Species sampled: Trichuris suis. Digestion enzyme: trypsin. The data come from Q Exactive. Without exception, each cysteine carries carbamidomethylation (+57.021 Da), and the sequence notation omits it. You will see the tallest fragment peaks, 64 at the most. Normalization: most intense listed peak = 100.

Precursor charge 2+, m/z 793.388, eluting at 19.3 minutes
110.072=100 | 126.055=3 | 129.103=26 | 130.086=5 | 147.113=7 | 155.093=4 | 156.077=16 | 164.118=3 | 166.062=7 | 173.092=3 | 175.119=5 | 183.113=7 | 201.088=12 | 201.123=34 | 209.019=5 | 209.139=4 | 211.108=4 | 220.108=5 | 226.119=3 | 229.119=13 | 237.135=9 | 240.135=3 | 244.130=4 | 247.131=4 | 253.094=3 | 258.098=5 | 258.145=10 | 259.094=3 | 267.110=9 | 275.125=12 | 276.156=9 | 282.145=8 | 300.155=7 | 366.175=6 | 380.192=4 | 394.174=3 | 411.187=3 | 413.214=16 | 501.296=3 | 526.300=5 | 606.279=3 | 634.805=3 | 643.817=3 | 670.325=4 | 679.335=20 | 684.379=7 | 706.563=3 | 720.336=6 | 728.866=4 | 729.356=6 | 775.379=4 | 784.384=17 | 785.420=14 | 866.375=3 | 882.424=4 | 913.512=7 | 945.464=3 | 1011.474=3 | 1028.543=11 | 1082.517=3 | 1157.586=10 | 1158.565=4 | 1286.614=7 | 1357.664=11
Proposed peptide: EVAEEDKTSALHEK [very strong]
Monoisotopic mass: 1584.7631 Da; Share of listed intensity explained: 73%; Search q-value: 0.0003
Marked peaks:
* 147.113 = y1
* 276.156 = y2
* 413.214 = y3
* 526.300 = y4
* 684.379 = y6
* 785.420 = y7
* 913.512 = y8
* 1028.543 = y9
* 1157.586 = y10
* 1286.614 = y11
* 643.817 = y11(2+)
* 1357.664 = y12
* 679.335 = y12(2+)
* 728.866 = y13(2+)
* 229.119 = b2
* 300.155 = b3
* 720.336 = b13(2+)
* 129.103 = y1-H2O
* 130.086 = y1-NH3
* 258.145 = y2-H2O
* 634.805 = y11-H2O(2+)
* 670.325 = y12-H2O(2+)
* 211.108 = b2-H2O
* 282.145 = b3-H2O
* 411.187 = b4-H2O
* 201.123 = a2
* 784.384 = precursor-H2O(2+)
* 173.092 = int AE-CO
* 201.088 = int AE
* 244.130 = int DK
* 259.094 = int EE
* 267.110 = int HE
* 380.192 = int LHE
* 110.072 = immonium H